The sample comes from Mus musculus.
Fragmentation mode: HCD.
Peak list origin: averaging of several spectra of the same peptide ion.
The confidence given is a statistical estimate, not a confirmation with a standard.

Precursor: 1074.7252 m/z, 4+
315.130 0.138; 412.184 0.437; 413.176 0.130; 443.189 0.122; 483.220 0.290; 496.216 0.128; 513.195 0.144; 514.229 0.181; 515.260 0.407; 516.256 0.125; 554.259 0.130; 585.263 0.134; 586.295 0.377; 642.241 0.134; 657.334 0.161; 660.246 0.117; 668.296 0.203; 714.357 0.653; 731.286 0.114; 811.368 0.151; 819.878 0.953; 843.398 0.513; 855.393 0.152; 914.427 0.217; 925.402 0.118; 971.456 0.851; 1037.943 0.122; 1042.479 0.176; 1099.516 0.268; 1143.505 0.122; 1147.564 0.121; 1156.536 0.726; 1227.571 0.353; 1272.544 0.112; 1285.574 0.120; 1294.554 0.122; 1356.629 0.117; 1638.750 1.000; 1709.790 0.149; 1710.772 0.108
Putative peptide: ESGEGAEAEGATAEGAKDEAAAAAGGEGAAAPGEQAGGAGAEGAAGGEPR
ID confidence: very likely
Chemical formula: C170H267N55O76
Monoisotopic mass: 4294.8719 Da
Explained intensity: 81%
Backbone bonds with an ion: 15 of 49
Residues the ladder does not order: S2-E7, E9-A30, P32-Q35, G38-A39, G46-R50
Labelled peaks: 315.130 = internal-GEQ | 412.184 = internal-PGEQ | 483.220 = internal-PGEQA | 513.195 = b6-H2O+ | 515.260 = y5+ | 516.256 = y5+ 13C | 586.295 = y6+ | 642.241 = b7-H2O+ | 657.334 = y7+ | 660.246 = b7+ | 714.357 = y8+ | 731.286 = b8+ | 811.368 = y19-NH3++ | 819.878 = y19++ | 843.398 = y9+ | 855.393 = y20++ | 914.427 = y10+ | 971.456 = y11+ | 1042.479 = y49++++ | 1099.516 = y13+ | 1156.536 = y14+ | 1227.571 = y15+ | 1638.750 = y19+ | 1709.790 = y20+ | 1710.772 = y20+ 13C